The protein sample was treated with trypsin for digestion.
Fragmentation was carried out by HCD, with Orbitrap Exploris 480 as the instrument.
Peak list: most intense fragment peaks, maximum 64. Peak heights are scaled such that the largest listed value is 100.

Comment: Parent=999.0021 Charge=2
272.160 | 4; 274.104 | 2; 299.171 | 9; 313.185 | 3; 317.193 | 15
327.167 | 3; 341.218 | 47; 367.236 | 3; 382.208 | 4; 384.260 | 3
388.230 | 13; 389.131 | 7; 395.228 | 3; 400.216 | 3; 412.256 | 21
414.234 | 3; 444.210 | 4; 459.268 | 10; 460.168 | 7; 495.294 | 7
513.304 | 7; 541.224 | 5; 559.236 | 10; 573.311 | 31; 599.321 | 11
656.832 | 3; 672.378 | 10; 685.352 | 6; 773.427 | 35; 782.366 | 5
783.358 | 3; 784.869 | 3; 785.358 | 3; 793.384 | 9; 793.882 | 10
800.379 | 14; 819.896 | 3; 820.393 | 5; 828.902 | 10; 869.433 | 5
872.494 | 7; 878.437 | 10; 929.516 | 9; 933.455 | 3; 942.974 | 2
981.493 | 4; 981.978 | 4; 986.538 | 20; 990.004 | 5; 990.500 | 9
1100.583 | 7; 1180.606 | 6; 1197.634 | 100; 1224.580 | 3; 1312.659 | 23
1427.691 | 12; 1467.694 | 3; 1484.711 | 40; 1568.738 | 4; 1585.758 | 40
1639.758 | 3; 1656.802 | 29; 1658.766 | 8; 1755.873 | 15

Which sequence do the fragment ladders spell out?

The neutral mass is 1995.990 Da for the 2+ precursor at m/z 999.0021.

y ions, from the C-terminus, starting at water plus a proton (19.018):
y? 317.193: +298.175 = an unread stretch
y? 388.230: +71.037 = A
y? 459.268: +71.038 = A
y? 573.311: +114.043 = N
y? 672.378: +99.067 = V
y? 773.427: +101.049 = T
y? 872.494: +99.067 = V
y? 929.516: +57.022 = G
y? 986.538: +57.022 = G
y? 1100.583: +114.045 = N
y? 1197.634: +97.051 = P
y? 1312.659: +115.025 = D
y? 1427.691: +115.032 = D
y? 1484.711: +57.020 = G
y? 1585.758: +101.047 = T
y? 1656.802: +71.044 = A
y? 1755.873: +99.071 = V
How far from the last y ion to MH+? 241.12 = maybe L/I + Q; order not shown

Reading from the N-terminal end, the b series starts at a proton (1.007):
b? 341.218: +340.211 = an unread stretch
b? 412.256: +71.038 = A
b? 513.304: +101.048 = T
b? 685.352: +172.048 = maybe D + G; order not shown
b? 800.379: +115.027 = D
b? 1224.580: +424.201 = an unread stretch

Result: [gap 241.12]VATGDDPNGGVTVNAA[gap 298.175], incomplete where a mass is shown.

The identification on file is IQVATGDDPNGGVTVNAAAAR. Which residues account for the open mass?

- IQ: calculated 241.143, observed 241.12
- AAR: calculated 298.175, observed 298.175
Whole peptide: calculated 1995.997 Da, measured 1995.990.

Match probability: 0.99
Assigned peaks:
mz,ion
317.19,y_3
388.23,y_4
459.27,y_5
573.31,y_6
672.38,y_7
773.43,y_8
872.49,y_9
929.52,y_10
986.54,y_11
1100.58,y_12
1197.63,y_13
599.32,y_13++
1312.66,y_14
656.83,y_14++
1427.69,y_15
1484.71,y_16
1585.76,y_17
793.38,y_17++
1656.80,y_18
828.90,y_18++
1755.87,y_19
878.44,y_19++
341.22,b_3
412.26,b_4
513.30,b_5
685.35,b_7
800.38,b_8
1224.58,b_13
1180.61,y_13-NH3
1467.69,y_16-NH3
1568.74,y_17-NH3
784.87,y_17-NH3++
1639.76,y_18-NH3
819.90,y_18-H2O++
820.39,y_18-NH3++
869.43,y_19-H2O++
933.46,y_20-H2O++
395.23,b_4-NH3
495.29,b_5-H2O
782.37,b_8-H2O
783.36,b_8-NH3
384.26,a_4
990.00,parent-H2O++
990.50,parent-NH3++
272.16,int VAT
274.10,int TGD
299.17,int QVA
389.13,int TGDD
400.22,int QVAT
414.23,int VTVN
793.88,y_17++ 13C